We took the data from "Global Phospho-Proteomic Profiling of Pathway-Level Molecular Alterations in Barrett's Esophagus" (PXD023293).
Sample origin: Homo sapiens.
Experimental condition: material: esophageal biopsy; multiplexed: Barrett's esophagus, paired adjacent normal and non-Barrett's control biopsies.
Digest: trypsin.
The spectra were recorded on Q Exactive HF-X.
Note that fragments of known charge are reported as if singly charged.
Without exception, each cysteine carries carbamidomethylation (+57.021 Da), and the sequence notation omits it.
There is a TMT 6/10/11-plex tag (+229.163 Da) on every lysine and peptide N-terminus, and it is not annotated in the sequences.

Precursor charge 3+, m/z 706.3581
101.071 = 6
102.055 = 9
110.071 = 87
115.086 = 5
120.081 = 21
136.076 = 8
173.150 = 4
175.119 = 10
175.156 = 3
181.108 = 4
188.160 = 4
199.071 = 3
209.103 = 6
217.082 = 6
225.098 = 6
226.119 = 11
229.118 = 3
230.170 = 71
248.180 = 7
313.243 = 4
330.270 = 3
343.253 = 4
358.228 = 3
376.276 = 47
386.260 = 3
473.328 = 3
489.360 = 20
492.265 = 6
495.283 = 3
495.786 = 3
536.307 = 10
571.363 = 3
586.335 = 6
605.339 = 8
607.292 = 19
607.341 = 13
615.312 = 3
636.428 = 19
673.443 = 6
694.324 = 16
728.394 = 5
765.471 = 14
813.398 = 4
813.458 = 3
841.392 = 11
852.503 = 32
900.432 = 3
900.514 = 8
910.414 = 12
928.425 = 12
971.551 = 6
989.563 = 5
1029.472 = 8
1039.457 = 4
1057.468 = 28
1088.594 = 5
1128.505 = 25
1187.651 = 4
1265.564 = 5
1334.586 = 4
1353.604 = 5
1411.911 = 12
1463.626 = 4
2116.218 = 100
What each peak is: 376.276 y1 | 489.360 y2 | 636.428 y3 | 765.471 y4 | 852.503 y5 | 989.563 y6 | 495.283 y6^2 | 813.398 y12^2 | 492.265 b2 | 607.292 b3 | 694.324 b4 | 841.392 b5 | 928.425 b6 | 1057.468 b7 | 1128.505 b8 | 1265.564 b9 | 971.551 y6-H2O | 910.414 b6-H2O | 1039.457 b7-H2O | 1334.586 b10-H2O | 1463.626 b11-H2O | 900.432 a6 | 1029.472 a7 | 181.108 internal AH-CO | 199.071 internal SE-H2O | 209.103 internal AH | 217.082 internal SE | 225.098 internal HS | 102.055 imm(E) | 110.071 imm(H) | 120.081 imm(F) | 230.170 cleaved tag | 495.786 y6^2 13C
Interpretation: FDDSFSEAHSEFLK
P(correct): 0.99
Runners-up: none
PTMs: only the fixed ones; Explained intensity: 66%; Cleavages seen: 12 of 13; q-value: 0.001; Protein's organism: Homo sapiens; Neutral mass: 2116.052 Da; Termini: one end was not made by the enzyme